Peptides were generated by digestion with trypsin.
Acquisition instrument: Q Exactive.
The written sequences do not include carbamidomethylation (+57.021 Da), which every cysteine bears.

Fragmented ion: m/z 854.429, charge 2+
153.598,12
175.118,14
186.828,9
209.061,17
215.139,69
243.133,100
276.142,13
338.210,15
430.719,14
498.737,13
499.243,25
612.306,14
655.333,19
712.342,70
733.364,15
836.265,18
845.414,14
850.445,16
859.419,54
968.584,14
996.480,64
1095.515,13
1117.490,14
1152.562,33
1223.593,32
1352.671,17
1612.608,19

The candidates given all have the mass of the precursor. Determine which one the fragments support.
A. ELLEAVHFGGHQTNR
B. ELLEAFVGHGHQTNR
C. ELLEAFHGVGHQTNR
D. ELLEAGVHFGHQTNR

The answer is ELLEAGVHFGHQTNR, option D.

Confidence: 99%
Annotated peaks:
175.12: y_1
215.14: a_2
243.13: b_2
338.21: b_3-H2O
498.74: y_8++
612.31: y_11++
655.33: y_5
712.34: y_6
733.36: y_13++
845.41: parent-H2O++
859.42: y_7
996.48: y_8
1152.56: y_10
1223.59: y_11
1352.67: y_12